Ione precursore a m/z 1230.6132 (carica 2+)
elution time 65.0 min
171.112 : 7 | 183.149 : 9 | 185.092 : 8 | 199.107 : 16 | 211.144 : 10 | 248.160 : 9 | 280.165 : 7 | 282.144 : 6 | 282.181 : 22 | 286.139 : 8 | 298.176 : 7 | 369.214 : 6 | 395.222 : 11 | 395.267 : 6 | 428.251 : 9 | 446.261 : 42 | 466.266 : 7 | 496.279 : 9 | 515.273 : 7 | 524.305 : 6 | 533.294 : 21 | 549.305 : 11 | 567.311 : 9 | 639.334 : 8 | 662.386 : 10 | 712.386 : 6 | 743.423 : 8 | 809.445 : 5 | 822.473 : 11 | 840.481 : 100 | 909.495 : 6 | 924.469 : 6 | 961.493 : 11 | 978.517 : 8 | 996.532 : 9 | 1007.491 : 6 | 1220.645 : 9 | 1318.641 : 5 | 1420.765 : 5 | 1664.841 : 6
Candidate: TPSPLALEDTVELSS(+79.97)PPLSPTTK
Est. probability: 95%
Modifications: phosphorylation on S15; Theoretical neutral mass: 2459.2084 Da; Precursor mass error: +1.4 ppm; Explained intensity: 87%; From protein: Lymphocyte-specific protein 1 (Lsp1, P19973); Residues: 166-188; Species: Mus musculus; Precursor neutral mass: 2459.212 Da
Ion assignments: 840.481 [y(8)] | 446.261 [y(4)] | 282.181 [int(PLA)] | 533.294 [y(5)] | 199.107 [b(2)] | 822.473 [y(8)-H2O] | 549.305 [b(6)-H2O] | 662.386 [b(7)-H2O] | 211.144 [int(PL)] | 183.149 [int(PL-CO)] | 996.532 [y(10)-H3PO4] | 567.311 [b(6)] | 428.251 [y(4)-H2O] | 248.160 [y(2)] | 496.279 [b(5)] | 185.092 [int(PS)] | 639.334 [int(PLALED)] | 286.139 [b(3)] | 743.423 [y(7)] | 466.266 [int(PSPLA)] | 280.165 [int(SPL-H2O)] | 171.112 [a(2)] | 298.176 [int(SPL)] | 524.305 [int(PLALE)] | 369.214 [int(SPLA)] | 395.267 [int(PLAL)] | 909.495 [y(9)-H3PO4] | 282.144 [int(PSP)] | 1007.491 [y(9)] | 924.469 [b(9)] | 1318.641 [y(12)-H2O] | 809.445 [b(8)]

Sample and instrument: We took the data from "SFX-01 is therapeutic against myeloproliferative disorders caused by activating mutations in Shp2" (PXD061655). This sample is of Mus musculus origin. The study tests whether the sulforaphane complex SFX-01 inhibits hyperactive Shp2 in a Ptpn11 D61G mouse model of Noonan syndrome. For phosphoproteomics, CD11b+ myeloid bone marrow cells from wild-type or Ptpn11 D61G heterozygous mice were treated with PBS or 10 µM SFX-01 for 2 h, and their phosphopeptides were profiled. Recorded for this sample: material: CD11b+ myeloid bone marrow cells; genotype: Ptpn11 D61G heterozygous; time: 2 h; medium: serum-free medium; extract: TiO2-enriched phosphopeptides. enzyme=trypsin. Instrument of acquisition: Q Exactive.